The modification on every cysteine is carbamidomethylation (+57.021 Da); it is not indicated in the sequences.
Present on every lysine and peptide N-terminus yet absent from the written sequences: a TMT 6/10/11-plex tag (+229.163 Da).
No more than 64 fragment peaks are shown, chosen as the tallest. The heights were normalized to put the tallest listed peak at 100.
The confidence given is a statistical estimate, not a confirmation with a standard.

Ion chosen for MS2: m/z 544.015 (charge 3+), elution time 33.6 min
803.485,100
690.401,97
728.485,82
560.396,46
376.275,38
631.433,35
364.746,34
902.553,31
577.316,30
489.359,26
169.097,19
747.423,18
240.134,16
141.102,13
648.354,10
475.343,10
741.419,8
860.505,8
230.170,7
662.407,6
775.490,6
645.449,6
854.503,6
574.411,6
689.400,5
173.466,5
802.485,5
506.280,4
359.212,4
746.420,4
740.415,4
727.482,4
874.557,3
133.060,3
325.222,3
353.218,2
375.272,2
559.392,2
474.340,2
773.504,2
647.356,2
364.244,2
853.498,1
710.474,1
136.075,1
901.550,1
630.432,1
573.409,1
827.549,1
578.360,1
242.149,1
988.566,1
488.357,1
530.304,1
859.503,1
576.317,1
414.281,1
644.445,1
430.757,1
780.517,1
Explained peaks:
y1 +K	376.275
y2 +L	489.359
y3 +A	560.396
y4 +A	631.433
y5 +P	728.485
y5++	364.746
y6 +V	827.549
y6++	414.281
b1 +E	359.212
b2 +F	506.280
b3 +A	577.316
b4 +L	690.401
b5 +L	803.485
b6 +V	902.553
a4	662.407
a5	775.490
a6	874.557
int(PA-CO)	141.102
int(PA)	169.097
int(PAA)	240.134
int(PAAL)	353.218
whole tag	230.170
Best match: EFALLVPAALK
ID confidence: firm
Modified residues: only the fixed ones; Elemental formula: C73[13C]8H134N14[15N]2O18; Calculated mass: 1629.0271 Da; Explained intensity: 82%; Protein match: Putative phenylalanine protein (CTHT_0020200, G0S396); Position in protein: 526-536; Order taken from the database: none

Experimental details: Species of origin: Thermochaetoides thermophila. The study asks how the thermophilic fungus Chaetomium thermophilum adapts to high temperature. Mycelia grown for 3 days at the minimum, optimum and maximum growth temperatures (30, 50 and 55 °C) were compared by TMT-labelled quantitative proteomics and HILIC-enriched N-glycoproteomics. Sample details: strain: CGMCC 3.17990; material: mycelium; medium: CCM medium; time: 3 days growth; temperature: 30, 50 and 55 °C mixed in one TMT set; fraction: 4. Enzyme used for proteolysis: trypsin. Instrument used: Q Exactive Plus. Fragmentation used: HCD.